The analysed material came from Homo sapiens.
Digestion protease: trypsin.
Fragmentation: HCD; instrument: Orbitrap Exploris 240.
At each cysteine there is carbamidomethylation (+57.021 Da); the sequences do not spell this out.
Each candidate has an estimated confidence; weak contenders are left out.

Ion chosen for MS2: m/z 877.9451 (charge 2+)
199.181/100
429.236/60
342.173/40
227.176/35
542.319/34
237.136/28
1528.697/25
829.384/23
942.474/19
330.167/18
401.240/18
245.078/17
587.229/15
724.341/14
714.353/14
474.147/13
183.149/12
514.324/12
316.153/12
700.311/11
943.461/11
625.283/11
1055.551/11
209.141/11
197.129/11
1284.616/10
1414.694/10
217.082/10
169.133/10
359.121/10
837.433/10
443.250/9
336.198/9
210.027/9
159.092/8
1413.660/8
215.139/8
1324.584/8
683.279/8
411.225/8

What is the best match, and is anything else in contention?
LIDENDLLDCLVHVS (90%)

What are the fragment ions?
199.181 → a2
217.082 → int. DE-CO
227.176 → b2
245.078 → int. DE
342.173 → y3
474.147 → int. DEND
683.279 → b6-NH3
700.311 → b6
714.353 → y6
829.384 → y7
942.474 → y8
1055.551 → y9
1284.616 → y11
1413.660 → y12
1528.697 → y13

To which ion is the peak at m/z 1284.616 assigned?
m/z 1284.616 corresponds to y11, i.e. the last 11 residues (NDLLDCLVHVS), charge 1+.

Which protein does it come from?
Kinesin-like protein KIF7 (KIF7, Q2M1P5), residues 130 to 144.

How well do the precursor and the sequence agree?
We calculate m/z 877.9351, so the error is +11.4 ppm.